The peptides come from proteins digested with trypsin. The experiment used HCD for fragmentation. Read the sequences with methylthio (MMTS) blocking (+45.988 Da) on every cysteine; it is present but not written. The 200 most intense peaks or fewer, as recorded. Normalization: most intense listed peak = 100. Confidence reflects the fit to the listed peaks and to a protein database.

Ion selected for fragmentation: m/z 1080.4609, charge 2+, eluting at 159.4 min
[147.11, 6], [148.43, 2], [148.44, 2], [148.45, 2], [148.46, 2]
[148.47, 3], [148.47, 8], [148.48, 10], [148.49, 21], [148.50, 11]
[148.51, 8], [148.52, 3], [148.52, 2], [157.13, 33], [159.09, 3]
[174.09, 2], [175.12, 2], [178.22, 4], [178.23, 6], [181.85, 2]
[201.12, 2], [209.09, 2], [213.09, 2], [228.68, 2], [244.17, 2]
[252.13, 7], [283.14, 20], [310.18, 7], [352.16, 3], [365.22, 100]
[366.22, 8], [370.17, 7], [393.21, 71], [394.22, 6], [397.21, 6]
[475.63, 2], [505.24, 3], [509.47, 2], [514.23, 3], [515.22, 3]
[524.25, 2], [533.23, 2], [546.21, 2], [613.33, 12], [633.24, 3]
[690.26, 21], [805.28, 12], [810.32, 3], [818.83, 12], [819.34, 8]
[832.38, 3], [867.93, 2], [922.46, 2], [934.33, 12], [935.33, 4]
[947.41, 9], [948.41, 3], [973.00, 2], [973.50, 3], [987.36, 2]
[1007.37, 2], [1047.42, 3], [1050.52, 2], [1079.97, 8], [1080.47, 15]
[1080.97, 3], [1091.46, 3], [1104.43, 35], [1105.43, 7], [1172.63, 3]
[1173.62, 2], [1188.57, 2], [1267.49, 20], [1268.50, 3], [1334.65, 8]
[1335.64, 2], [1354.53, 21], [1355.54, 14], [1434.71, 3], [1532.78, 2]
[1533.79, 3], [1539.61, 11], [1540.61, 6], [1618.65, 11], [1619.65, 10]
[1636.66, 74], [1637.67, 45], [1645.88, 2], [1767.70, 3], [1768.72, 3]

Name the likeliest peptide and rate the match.
(pyro)-QPAIMPGQSYGLEDGSCSYK (prob. 99%)

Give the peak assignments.
y(1): 147.11
y(2): 310.18
y(3): 397.21
y(4): 546.21
y(5): 633.24
y(6): 690.26
y(7): 805.28
y(8): 934.33
y(9): 1047.42
y(10): 1104.43
y(11): 1267.49
y(12): 1354.53
y(14): 1539.61
y(15): 1636.66
y(15)²⁺: 818.83
y(16): 1767.70
b(2): 209.09
b(4): 393.21
b(5): 524.25
y(15)-H2O: 1618.65
y(15)-NH3²⁺: 810.32
a(3): 252.13
a(4): 365.22
int. PGQ: 283.14
int. PGQS: 370.17
int. PGQSY: 533.23
a(4) isotope: 366.22
b(4) isotope: 394.22
y(15)²⁺ isotope: 819.34
y(8) isotope: 935.33
y(10) isotope: 1105.43
y(11) isotope: 1268.50
y(12) isotope: 1355.54
y(14) isotope: 1540.61
y(15)-H2O isotope: 1619.65
y(15) isotope: 1637.67
y(16) isotope: 1768.72

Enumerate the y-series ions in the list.
y1, y2, y3, y4, y5, y6, y7, y8, y9, y10, y11, y12, y14, y15 and y16.

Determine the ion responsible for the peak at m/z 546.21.
The signal at m/z 546.21 corresponds to y(4), namely the last 4 residues (CSYK), charge 1+.